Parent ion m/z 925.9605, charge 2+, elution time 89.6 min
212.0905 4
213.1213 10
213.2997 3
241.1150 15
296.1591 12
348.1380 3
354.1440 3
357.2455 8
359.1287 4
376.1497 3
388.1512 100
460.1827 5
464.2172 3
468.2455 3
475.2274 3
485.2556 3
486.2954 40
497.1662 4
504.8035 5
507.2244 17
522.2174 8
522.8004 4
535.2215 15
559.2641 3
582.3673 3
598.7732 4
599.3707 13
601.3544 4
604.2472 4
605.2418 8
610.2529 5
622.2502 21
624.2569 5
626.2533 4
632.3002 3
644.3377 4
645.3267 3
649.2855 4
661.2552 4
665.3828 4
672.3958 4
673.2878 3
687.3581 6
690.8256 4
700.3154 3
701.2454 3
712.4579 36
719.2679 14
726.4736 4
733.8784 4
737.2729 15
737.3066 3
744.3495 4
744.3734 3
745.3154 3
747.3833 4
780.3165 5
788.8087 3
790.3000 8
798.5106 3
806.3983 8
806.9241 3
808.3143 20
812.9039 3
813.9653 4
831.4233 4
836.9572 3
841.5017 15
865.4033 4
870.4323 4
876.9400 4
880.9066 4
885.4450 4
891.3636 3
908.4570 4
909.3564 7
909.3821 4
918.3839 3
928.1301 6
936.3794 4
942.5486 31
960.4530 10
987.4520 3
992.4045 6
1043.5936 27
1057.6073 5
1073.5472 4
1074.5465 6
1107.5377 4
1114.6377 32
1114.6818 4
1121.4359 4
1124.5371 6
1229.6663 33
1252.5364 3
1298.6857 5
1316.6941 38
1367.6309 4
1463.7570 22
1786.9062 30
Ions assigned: 357.25 (y3 +LPK); 486.30 (y4 +E); 599.37 (y5 +I); 712.46 (y6 +L); 841.50 (y7 +E); 942.55 (y8 +T); 376.15 (b3 +DLM[+15.9949]); 610.25 (b5 +FS); 909.36 (b8 +DSP); 1252.54 (b11 +TEL); 891.36 (b8-H2O); 992.40 (b9-H2O); 1121.44 (b10-H2O)
Best hit: DLM[+15.9949]FSDSPTELIELPK
Posterior probability: 0.98
Modified residues: oxidation on M3
Elemental formula: C82H131N17O29S
Calculated monoisotopic mass: 1849.9019 Da
Precursor mass error: +2.4 ppm
Matched intensity: 20%
Bonds covered: 8 of 15
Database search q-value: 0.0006
Order not fixed by the main ion series: D1-M3, F4-S5, D6-P8, L14-K16

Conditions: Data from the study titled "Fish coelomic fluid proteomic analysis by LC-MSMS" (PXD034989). Proteolytic enzyme: trypsin. Analysis was carried out on timsTOF Pro.